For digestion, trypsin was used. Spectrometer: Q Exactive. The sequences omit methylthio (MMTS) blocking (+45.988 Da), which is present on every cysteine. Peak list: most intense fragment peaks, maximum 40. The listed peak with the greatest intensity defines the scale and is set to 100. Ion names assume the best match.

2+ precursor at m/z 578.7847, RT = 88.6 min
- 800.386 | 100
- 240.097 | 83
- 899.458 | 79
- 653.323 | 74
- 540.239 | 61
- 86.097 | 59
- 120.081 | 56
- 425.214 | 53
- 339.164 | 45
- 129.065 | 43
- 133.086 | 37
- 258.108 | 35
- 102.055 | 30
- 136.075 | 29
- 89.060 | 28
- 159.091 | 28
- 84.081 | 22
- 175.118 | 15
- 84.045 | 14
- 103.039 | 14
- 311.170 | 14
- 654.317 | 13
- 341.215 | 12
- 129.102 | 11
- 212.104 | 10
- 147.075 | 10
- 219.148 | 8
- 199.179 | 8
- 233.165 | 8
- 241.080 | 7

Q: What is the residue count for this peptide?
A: A total of 9 residues.

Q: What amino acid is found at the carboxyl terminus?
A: It is arginine (R).

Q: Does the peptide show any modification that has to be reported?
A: Modifications to report: none.

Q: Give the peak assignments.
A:
175.118: y1
425.214: y3
540.239: y4
653.323: y5
800.386: y6
899.458: y7
258.108: b2
240.097: b2-H2O
241.080: b2-NH3
339.164: b3-H2O
102.055: a1
84.045: imm. E-H2O
86.097: imm. L/I
120.081: imm. F
136.075: imm. Y

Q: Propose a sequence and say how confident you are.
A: EQVFLDSYR (99%)

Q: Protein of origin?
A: E3 ubiquitin-protein ligase TOM1 (TOM1, Q03280), residues 2918 to 2926.

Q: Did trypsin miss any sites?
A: Zero.

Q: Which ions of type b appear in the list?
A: b2.

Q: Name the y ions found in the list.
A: y1, y3, y4, y5, y6 and y7.